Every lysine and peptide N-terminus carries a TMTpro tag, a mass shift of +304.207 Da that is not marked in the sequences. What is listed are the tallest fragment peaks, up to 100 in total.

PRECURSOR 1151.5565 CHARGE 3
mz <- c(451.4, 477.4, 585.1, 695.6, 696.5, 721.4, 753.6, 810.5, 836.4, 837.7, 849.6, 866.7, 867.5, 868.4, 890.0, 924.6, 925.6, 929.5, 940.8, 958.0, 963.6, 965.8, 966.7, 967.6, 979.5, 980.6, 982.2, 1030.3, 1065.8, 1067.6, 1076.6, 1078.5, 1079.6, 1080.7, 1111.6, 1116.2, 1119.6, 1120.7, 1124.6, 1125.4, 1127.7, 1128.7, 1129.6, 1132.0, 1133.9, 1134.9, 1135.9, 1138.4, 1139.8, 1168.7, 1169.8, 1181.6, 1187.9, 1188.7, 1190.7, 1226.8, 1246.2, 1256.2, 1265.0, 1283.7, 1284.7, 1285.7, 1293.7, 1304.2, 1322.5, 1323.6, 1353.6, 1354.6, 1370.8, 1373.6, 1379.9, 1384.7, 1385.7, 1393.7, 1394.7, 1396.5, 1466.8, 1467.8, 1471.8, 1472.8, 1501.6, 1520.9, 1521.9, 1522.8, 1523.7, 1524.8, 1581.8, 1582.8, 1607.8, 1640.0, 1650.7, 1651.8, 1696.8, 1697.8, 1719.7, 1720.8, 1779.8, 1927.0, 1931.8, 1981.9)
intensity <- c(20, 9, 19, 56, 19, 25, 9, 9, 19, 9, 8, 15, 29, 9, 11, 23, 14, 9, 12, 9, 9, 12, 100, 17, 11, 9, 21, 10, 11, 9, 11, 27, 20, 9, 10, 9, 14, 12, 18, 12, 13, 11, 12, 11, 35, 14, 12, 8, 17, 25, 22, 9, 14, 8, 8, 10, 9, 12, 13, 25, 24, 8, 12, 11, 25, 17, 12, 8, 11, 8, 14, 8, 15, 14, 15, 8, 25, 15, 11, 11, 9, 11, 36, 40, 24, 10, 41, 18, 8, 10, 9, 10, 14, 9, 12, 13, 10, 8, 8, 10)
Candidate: GDPFQNDPFAEQQ[Deamidated]TTSTDPFGGDPFK
Match confidence: toss-up, 45%
Also possible: GDPFQNDPFAEQ[Deamidated]QTTSTDPFGGDPFK - long shot, 35%; GDPFQN[Deamidated]DPFAEQQTTSTDPFGGDPFK - long shot, 5%
Species: Homo sapiens
Observed mass: 3451.648 Da
Ion assignments for the first candidate: 451.4 y1 | 695.6 y3 | 810.5 y4 | 867.5 y5 | 924.6 y6 | 1168.7 y8 | 1283.7 y9 | 1384.7 y10 | 1471.8 y11 | 1139.8 y18++ | 477.4 b2 | 721.4 b4 | 963.6 b6 | 1078.5 b7 | 1393.7 b10 | 1522.8 b11 | 1650.7 b12 | 1779.8 b13 | 1981.9 b15 | 1379.9 b23++ | 1076.6 b17-H2O++ | 1133.9 b18-H2O++ | 1256.2 b20-H2O++ | 1370.8 b23-H2O++ | 849.6 b5 or y5-H2O | 1293.7 b21++ or y21-H2O++ | 696.5 y3 M+1 | 868.4 y5 M+1 | 925.6 y6 M+1 | 1079.6 b7 M+1 | 1169.8 y8 M+1 | 1284.7 y9 M+1 | 1472.8 y11 M+1 | 1523.7 b11 M+1 | 1651.8 b12 M+1

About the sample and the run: The sample is from Homo sapiens. Experimental condition: strain: HEK293T; material: cultured cells; extract: AHA-labelled newly synthesized proteins, streptavidin enrichment. The protease here was trypsin. Run on Orbitrap Fusion Lumos, fragmented with CID. MS2 resolution: low (0.5 m/z tolerance).